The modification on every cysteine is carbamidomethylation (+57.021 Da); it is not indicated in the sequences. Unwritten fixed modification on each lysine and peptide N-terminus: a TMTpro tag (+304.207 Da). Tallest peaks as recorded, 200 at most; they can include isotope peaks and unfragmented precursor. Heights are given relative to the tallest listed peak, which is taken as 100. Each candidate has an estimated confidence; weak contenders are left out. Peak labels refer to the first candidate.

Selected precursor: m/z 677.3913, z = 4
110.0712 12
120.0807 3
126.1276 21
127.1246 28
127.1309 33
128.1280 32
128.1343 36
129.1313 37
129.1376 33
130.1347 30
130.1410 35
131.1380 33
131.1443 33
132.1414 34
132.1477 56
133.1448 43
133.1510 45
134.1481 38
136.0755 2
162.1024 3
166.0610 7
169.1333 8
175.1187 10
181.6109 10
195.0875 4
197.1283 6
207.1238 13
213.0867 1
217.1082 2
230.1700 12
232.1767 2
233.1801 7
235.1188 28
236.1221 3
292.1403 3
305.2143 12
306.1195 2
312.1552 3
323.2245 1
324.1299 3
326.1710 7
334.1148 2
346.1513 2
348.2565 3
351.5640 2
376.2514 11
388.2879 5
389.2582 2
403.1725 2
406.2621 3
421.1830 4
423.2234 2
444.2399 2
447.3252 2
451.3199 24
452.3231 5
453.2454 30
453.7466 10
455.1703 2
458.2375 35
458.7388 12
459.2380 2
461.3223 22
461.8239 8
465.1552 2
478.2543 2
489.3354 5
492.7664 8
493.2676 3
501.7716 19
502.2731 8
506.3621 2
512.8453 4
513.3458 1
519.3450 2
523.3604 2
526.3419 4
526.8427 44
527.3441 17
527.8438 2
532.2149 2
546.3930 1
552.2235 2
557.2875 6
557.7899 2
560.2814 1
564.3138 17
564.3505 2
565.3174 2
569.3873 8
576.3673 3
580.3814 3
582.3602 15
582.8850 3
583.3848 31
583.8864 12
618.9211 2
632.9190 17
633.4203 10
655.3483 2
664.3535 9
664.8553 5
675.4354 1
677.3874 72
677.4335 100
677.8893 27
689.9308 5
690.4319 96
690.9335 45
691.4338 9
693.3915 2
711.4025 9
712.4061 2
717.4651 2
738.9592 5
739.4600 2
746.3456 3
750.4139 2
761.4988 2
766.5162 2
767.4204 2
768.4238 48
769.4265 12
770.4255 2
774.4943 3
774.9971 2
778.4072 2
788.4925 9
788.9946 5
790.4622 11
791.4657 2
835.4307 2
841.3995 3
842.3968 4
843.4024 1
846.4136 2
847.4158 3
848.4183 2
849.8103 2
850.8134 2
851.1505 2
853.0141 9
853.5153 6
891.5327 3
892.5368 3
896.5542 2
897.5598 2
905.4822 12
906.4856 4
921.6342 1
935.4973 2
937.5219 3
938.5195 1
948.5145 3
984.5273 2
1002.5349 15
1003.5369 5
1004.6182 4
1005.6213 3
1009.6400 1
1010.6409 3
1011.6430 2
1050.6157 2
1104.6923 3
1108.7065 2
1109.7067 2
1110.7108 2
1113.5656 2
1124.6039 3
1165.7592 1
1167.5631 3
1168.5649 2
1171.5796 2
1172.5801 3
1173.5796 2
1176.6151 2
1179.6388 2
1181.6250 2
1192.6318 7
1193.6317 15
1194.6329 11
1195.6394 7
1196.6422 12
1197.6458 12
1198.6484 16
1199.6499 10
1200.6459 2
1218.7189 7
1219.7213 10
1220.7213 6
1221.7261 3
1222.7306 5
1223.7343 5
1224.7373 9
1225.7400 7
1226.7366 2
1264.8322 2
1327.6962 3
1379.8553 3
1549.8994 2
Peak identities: imm. H 110.0712, reporter 126.1276, reporter 127.1246, reporter 127.1309, reporter 128.1280, reporter 128.1343, reporter 129.1313, reporter 129.1376, reporter 130.1347, reporter 130.1410, reporter 131.1380, reporter 131.1443, reporter 132.1414, reporter 132.1477, reporter 133.1448, reporter 133.1510, reporter 134.1481, internal PV-CO 169.1333, internal HG 195.0875, internal PV 197.1283, internal PH-CO 207.1238, internal DP 213.0867, internal PH 235.1188, internal PH M+1 236.1221, internal PHG 292.1403, whole tag 305.2143, internal HGE-H2O 306.1195, internal VDP 312.1552, internal HGE 324.1299, internal PVE 326.1710, a1+ 348.2565, b1+ 376.2514, internal EPHG 421.1830, internal PVEP 423.2234, y5-H2O++ 444.2399, y1+ 451.3199, y1+ M+1 452.3231, y5++ 453.2454, y5++ M+1 453.7466, internal HGEM 455.1703, b3++ 461.3223, b3++ M+1 461.8239, b2+ 489.3354, y6-H2O++ 492.7664, y6-H2O++ M+1 493.2676, y6++ 501.7716, y6++ M+1 502.2731, b4++ 526.8427, b4++ M+1 527.3441, b4++ M+2 527.8438, internal LK 546.3930, internal PHGEM 552.2235, y7-H2O++ 557.2875, y7-H2O++ M+1 557.7899, internal PVEPH 560.2814, y2-H2O+ 564.3505, y2+ 582.3602, b5++ 583.3848, b5++ M+1 583.8864, b6++ 632.9190, b6++ M+1 633.4203, y9-H2O++ 655.3483, y9++ 664.3535, y9++ M+1 664.8553, internal LKM 677.4335, b7++ 690.4319, b7++ M+1 690.9335, b7++ M+2 691.4338, y3-H2O+ 693.3915, y3+ 711.4025, y3+ M+1 712.4061, b8++ 738.9592, b8++ M+1 739.4600, y4-H2O+ 750.4139, y4+ 768.4238, y4+ M+1 769.4265, y4+ M+2 770.4255, b9++ 788.4925, b9++ M+1 788.9946, b10++ 853.0141, b10++ M+1 853.5153, b11-H2O++ 892.5368, y5+ 905.4822, y5+ M+1 906.4856, b3+ 921.6342, y6-H2O+ 984.5273, y6+ 1002.5349, y6+ M+1 1003.5369, y7-H2O+ 1113.5656, b5+ 1165.7592, b6+ 1264.8322, y9+ 1327.6962, b7+ 1379.8553
Possible sequences: {"ALKMIVDPVEPHGEMK": "99%"}
Modifications: only the fixed ones
Molecular formula: C103[13C]21H207N23[15N]6O32S2
Calculated mass: 2705.5430 Da
Precursor mass error: -2.5 ppm
Cleavages seen: 15 of 15
From protein: Transcription intermediary factor 1-beta (TRIM28, Q13263)
Neutral mass: 2705.536 Da
Stretches of unproven order: none

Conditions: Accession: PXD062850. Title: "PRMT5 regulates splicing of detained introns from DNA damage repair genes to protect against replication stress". Biological source: Homo sapiens. The protease used was trypsin. These are HCD spectra acquired on Orbitrap Eclipse.